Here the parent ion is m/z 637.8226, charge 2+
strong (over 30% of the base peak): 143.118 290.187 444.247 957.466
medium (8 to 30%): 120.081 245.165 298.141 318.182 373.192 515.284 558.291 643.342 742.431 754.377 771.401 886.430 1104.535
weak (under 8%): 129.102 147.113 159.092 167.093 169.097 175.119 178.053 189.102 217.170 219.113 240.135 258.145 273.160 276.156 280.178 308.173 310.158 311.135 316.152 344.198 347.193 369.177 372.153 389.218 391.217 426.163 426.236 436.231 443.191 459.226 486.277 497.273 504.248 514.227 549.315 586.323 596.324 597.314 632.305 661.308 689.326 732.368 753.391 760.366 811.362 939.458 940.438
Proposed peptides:
- [Carbamidomethyl]-LFADQGAAPAEK [80%]
Peak identities:
m/z 147.113: y1
m/z 276.156: y2
m/z 347.193: y3
m/z 444.247: y4
m/z 515.284: y5
m/z 586.323: y6
m/z 643.342: y7
m/z 771.401: y8
m/z 886.430: y9
m/z 957.466: y10
m/z 1104.535: y11
m/z 318.182: b2
m/z 389.218: b3
m/z 504.248: b4
m/z 632.305: b5
m/z 689.326: b6
m/z 760.366: b7
m/z 129.102: y1-H2O
m/z 258.145: y2-H2O
m/z 426.236: y4-H2O
m/z 497.273: y5-H2O
m/z 753.391: y8-H2O
m/z 754.377: y8-NH3
m/z 939.458: y10-H2O
m/z 940.438: y10-NH3
m/z 143.118: a1
m/z 290.187: a2
m/z 732.368: a7
m/z 169.097: internal-AP
m/z 219.113: internal-FA
m/z 240.135: internal-AAP
m/z 298.141: internal-PAE
m/z 369.177: internal-APAE
m/z 372.153: internal-ADQG
m/z 120.081: imm F

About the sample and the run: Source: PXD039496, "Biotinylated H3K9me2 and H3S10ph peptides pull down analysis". The material is from Mus musculus. Sample details: strain: EGFP-SSC cell line; material: spermatogonial stem cell lysate; treatment: H3K9me2 peptide bait; time: 48 h differentiation co-culture; extract: biotin-streptavidin peptide pull-down, on-bead digest. Peptides were produced with trypsin as the protease. Mass spectrometer: Orbitrap Fusion Lumos. Processing: isotope clusters collapsed and converted to charge 1; other peaks left as measured.